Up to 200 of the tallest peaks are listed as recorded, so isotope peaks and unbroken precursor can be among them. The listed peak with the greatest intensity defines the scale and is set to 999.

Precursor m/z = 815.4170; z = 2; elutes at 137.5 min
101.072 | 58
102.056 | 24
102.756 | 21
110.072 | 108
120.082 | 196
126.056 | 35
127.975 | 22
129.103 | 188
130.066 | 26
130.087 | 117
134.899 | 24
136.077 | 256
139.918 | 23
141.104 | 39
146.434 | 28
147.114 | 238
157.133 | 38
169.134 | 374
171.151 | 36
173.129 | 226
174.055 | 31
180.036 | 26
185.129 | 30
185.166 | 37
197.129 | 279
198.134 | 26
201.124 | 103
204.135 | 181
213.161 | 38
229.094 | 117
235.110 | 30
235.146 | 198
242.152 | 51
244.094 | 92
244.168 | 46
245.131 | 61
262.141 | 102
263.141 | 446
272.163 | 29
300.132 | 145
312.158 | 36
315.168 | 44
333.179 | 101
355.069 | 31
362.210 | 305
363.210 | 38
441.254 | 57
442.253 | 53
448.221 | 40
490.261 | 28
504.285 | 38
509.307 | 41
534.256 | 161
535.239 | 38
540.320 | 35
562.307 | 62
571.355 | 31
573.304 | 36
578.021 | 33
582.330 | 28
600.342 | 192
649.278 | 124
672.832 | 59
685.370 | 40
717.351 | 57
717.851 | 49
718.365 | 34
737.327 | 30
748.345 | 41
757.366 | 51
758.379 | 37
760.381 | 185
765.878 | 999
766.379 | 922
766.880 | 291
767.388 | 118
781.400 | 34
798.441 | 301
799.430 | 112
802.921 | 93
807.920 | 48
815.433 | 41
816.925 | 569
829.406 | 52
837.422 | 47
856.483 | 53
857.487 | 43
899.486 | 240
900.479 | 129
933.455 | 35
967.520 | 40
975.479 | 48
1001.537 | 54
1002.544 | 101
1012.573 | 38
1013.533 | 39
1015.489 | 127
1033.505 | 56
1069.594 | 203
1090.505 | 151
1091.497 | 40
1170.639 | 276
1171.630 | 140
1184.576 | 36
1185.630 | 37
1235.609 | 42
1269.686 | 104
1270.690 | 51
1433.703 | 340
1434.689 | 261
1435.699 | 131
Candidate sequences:
  VPPFVDLNVN(deam)SNEGK, probability 70%
  VPPFVDLNVNSN(deam)EGK, probability 30%
Too few site-determining ions to place the modification firmly.
Protein: ATP-dependent RNA helicase DDX18 (DDX18, Q9NVP1)
Location: 617-631
Organism: Homo sapiens
Observed mass: 1628.819 Da
Fragment annotation (top candidate): immonium E 102.056, immonium F 120.082, y1-H2O 129.103, y1-NH3 130.087, y1 147.114, a2 169.134, b2 197.129, b2 isotope 198.134, y2 204.135, y3-H2O 315.168, y3 333.179, b4 441.254, y5 534.256, b5 540.320, y6 649.278, y13++ 717.351, y13++ isotope 717.851, y7 748.345, y14-NH3++ 757.366, y14++ 765.878, y14++ isotope 766.379, y14++ 2nd isotope 766.880, y14++ 3rd isotope 767.388, y9 975.479, y10 1090.505, y13 1433.703

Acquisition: The sample is from Homo sapiens. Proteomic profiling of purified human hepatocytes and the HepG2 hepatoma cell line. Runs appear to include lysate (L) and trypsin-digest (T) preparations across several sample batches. Recorded for this sample: method: Q Exactive, LC-MS/MS. Enzymatic digestion was performed using trypsin. These are HCD spectra.